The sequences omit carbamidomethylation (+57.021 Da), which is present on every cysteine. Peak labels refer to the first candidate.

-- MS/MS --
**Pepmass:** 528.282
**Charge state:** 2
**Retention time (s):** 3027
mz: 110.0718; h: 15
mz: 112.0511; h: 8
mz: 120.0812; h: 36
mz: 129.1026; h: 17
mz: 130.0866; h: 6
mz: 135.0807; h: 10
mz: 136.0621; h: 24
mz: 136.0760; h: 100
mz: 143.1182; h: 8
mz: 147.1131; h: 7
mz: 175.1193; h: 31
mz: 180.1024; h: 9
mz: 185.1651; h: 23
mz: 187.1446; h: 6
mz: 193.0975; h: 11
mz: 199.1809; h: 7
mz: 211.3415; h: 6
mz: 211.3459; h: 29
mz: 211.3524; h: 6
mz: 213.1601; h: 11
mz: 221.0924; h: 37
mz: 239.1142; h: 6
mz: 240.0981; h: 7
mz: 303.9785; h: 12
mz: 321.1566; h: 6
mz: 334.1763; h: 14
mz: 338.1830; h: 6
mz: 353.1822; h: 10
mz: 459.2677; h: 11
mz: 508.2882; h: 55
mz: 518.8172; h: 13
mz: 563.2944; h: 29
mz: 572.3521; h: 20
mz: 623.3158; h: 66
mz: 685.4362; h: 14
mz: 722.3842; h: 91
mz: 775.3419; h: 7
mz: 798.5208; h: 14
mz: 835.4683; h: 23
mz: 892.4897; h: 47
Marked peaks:
175.1193 y1 +R
338.1830 y2 +Y
508.2882 y4 +GI
623.3158 y5 +D
722.3842 y6 +V
835.4683 y7 +I
892.4897 y8 +G
221.0924 b2 +YG
334.1763 b3 +I
321.1566 y2-NH3
353.1822 y6-NH3^2
193.0975 a2
185.1651 internal IV-CO
213.1601 internal IV
136.0760 imm(Y)
Peptide matches: {"YGIVDGIYR": 0.99}
Formula: C49H74N12O14
Calculated mass: 1054.5447 Da
Observed mass: 1054.549 Da

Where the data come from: Sample from Mus musculus. The study develops brain-pCLAP, a UV cross-linking and oligo(dT) pull-down workflow that identifies RNA-binding proteins and their RNA-binding regions in mouse brain. In these runs, one hemisphere of each wild-type mouse brain was UV cross-linked and the other was left un-cross-linked as background control. Four mice were used. Sample details: material: brain hemisphere dissociated cells; genotype: wild type (R6/2 littermate); treatment: UV cross-linked (254 nm); extract: oligo(dT) pull-down of RNA-bound peptides; method: Q Exactive HF, C18 nanoLC, DDA. Peptides were generated by digestion with trypsin. Fragment ions were generated by HCD.